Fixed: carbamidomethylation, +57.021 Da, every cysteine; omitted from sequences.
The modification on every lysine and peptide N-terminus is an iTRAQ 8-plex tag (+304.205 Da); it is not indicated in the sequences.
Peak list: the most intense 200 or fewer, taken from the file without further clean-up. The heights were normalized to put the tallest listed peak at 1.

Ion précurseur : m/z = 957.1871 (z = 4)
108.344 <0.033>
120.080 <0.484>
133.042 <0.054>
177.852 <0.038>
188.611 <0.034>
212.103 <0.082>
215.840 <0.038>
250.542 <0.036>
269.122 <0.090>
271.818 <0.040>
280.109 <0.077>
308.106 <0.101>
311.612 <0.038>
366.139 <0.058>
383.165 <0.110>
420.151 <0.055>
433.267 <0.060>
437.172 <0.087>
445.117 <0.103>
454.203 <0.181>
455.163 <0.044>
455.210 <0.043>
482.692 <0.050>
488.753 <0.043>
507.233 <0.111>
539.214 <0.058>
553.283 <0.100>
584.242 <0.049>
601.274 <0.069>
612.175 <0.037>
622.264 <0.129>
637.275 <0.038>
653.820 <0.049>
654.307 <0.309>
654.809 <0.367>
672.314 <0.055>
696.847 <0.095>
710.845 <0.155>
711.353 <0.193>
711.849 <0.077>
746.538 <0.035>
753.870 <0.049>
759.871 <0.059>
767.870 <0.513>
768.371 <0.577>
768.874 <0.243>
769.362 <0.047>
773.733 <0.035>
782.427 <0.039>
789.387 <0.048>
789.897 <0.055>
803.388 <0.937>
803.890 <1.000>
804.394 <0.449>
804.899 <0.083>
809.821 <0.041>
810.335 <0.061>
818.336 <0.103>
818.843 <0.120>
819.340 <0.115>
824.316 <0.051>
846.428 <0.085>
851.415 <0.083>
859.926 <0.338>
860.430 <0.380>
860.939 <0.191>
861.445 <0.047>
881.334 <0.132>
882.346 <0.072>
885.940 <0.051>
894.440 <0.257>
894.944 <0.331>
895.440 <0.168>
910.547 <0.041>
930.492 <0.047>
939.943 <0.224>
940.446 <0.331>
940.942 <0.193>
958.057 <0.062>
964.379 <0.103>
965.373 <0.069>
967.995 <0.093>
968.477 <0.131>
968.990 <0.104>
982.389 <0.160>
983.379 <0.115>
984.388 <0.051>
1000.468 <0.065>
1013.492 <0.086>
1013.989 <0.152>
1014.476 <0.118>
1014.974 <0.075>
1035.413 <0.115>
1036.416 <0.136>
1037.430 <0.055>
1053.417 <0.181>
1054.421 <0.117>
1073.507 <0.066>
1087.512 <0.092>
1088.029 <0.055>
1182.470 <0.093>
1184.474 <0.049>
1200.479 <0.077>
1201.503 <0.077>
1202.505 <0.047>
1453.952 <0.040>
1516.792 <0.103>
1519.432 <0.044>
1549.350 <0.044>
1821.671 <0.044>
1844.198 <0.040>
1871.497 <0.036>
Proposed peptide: QTFTGHESDINAICFFPNGNAFATGSDDATCR (0.99)
Modifications: only the fixed ones
Mass error: +2.4 ppm
Share of listed intensity explained: 72%
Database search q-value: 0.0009
Measured neutral mass: 3824.719 Da
Residues whose order the peaks leave open: T2-T4, G5-H6, S8-D9, F16-A21, S26-D27, A29-R32
Annotated peaks: b12^2 isotope = 803.890, b12^2 = 803.388, b11^2 isotope = 768.371, b11^2 = 767.870, b12^2 2nd isotope = 804.394, b13^2 isotope = 860.430, b9^2 isotope = 654.809, b13^2 = 859.926, b14^2 isotope = 940.446, b9^2 = 654.307, b11^2 2nd isotope = 768.874, b14^2 = 939.943, b10^2 isotope = 711.353, b14^2 2nd isotope = 940.942, b13^2 2nd isotope = 860.939, PNGNA internal = 454.203, y10 = 1053.417, y9 = 982.389, b10^2 = 710.845, b15^2 isotope = 1013.989, y10-18 isotope = 1036.416, y8 = 881.334, y5 = 622.264, y16-17^2 = 818.843, b15^2 2nd isotope = 1014.476, y10 isotope = 1054.421, y10-18 = 1035.413, y16-17^2 isotope = 819.340, y9 isotope = 983.379, y4 = 507.233, PNGN internal = 383.165, y16-18^2 = 818.336, y9-18 = 964.379, CF internal = 308.106, b7^2 = 553.283, y11-18 = 1182.470, PNG internal = 269.122, b15^2 = 1013.492, b13-17^2 = 851.415, b12^2 3rd isotope = 804.899, PN internal = 212.103, y11 = 1200.479, b10^2 2nd isotope = 711.849, CF-28 internal = 280.109, b15^2 3rd isotope = 1014.974, y8 isotope = 882.346, y9-18 isotope = 965.373, PNGNAF internal = 601.274, b1 = 433.267, y10-18 2nd isotope = 1037.430, imm. C(cam) = 133.042, y7 = 824.316, y9 2nd isotope = 984.388, y9-18^2 = 482.692, b13^2 3rd isotope = 861.445, PNGNA internal isotope = 455.210, b6^2 = 488.753, b4 = 782.427

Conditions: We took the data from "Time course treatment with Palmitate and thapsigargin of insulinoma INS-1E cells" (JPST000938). The sample was sourced from Rattus rattus. The digest was prepared with trypsin. Which instrument and fragmentation? LTQ Orbitrap Velos and HCD.